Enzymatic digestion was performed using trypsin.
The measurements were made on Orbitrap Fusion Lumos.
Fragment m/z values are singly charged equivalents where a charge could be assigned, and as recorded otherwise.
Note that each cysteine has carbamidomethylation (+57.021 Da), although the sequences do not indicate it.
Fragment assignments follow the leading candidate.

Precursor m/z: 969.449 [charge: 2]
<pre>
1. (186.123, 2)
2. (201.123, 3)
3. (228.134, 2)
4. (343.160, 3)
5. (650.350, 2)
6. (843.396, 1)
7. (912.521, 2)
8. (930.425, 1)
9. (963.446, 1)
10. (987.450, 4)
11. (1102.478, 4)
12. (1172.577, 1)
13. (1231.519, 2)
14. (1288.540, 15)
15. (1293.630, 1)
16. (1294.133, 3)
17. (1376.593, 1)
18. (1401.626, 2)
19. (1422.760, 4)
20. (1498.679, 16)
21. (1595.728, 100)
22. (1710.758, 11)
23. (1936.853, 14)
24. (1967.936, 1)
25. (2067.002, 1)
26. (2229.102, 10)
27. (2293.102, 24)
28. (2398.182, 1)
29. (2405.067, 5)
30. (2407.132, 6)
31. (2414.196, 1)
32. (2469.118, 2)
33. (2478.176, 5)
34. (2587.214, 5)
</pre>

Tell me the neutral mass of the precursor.
1936.883 Da = 2 × (m/z − 1.00728).

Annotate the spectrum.
y7	843.40
y8	930.43
y9	987.45
y10	1102.48
y11	1231.52
y12	1288.54
y13	1401.63
y14	1498.68
y15	1595.73
y16	1710.76
b2	228.13
b3	343.16
b6	650.35

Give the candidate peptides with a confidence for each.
{"VQDPPLGEDGSSAFFSER": "99%"}

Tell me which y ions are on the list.
y7, y8, y9, y10, y11, y12, y13, y14, y15 and y16.